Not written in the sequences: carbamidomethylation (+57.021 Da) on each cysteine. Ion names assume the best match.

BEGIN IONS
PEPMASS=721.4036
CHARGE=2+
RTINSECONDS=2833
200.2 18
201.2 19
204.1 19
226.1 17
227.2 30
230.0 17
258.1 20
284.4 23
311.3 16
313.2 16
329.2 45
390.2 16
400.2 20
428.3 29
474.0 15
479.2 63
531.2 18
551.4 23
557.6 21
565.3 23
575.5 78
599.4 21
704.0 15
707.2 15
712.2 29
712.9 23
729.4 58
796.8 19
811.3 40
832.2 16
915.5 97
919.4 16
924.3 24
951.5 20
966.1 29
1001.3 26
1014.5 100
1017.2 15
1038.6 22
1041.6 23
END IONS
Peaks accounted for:
  258.1 b3
  329.2 b4
  400.2 a5
  428.3 b5
  557.6 y11^2+
  575.5 y5
  729.4 y7
  915.5 y9
  1014.5 y10
Possible identities: {"VSAAVVGEPGVTVTR": "99%"}
Modified residues: none
Theoretical neutral mass: 1440.7936 Da
Precursor mass error: -0.7 ppm
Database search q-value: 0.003
Species: Mus musculus

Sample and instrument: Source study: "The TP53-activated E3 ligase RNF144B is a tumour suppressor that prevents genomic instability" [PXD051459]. Taxonomy: Mus musculus. The study asks which proteins the TP53 target E3 ubiquitin ligase RNF144B controls during suppression of transformation. Oncogene-expressing (E1A and HRas G12V) mouse embryonic fibroblasts carrying a control shRNA against Renilla luciferase or an shRNA against Rnf144b were compared by label-free steady-state proteomics in three biological replicates each. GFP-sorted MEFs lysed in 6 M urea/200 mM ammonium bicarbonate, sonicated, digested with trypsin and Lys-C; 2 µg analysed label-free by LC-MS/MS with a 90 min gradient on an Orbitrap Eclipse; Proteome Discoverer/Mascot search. The sample: material: oncogene-expressing (E1A, HRas G12V) mouse embryonic fibroblasts; genotype: control shRNA (Renilla); medium: DMEM with 10% FBS. The digest was prepared with trypsin. Peptides were fragmented with HCD and the spectra were recorded on Orbitrap Eclipse. MS2 resolution: low (0.5 m/z tolerance).